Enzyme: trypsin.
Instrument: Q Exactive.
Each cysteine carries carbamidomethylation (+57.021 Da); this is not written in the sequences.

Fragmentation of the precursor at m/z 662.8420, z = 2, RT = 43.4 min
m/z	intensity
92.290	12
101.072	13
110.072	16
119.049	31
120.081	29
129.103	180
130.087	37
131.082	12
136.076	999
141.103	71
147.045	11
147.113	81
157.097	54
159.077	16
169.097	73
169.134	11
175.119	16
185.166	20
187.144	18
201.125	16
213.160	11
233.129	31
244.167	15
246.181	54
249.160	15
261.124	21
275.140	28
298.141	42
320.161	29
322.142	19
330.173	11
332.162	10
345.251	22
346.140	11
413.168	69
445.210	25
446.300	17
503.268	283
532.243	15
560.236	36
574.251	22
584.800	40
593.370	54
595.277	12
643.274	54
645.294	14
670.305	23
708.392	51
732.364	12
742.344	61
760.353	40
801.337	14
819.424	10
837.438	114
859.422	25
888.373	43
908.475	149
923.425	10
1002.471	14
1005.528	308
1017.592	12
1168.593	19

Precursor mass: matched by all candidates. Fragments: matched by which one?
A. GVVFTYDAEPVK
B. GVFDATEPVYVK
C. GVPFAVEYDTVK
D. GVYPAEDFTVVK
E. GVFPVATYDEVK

D, namely GVYPAEDFTVVK.

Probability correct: 99%
Assigned peaks:
- 136.076: imm Y
- 1005.528: y9
- 503.268: y9++
- 129.103: a2
- 908.475: y8
- 837.438: y7
- 147.113: y1
- 169.097: PA internal
- 141.103: PA-CO internal
- 413.168: PAED internal
- 157.097: b2
- 593.370: y5
- 246.181: y2
- 708.392: y6
- 298.141: PAE internal
- 584.800: y10++
- 130.087: y1-NH3
- 560.236: PAEDF internal
- 233.129: YP-CO internal
- 120.081: imm F
- 320.161: b3
- 345.251: y3
- 261.124: YP internal
- 1168.593: y10
- 446.300: y4
- 201.125: TV internal
- 819.424: y7-H2O
- 332.162: YPA internal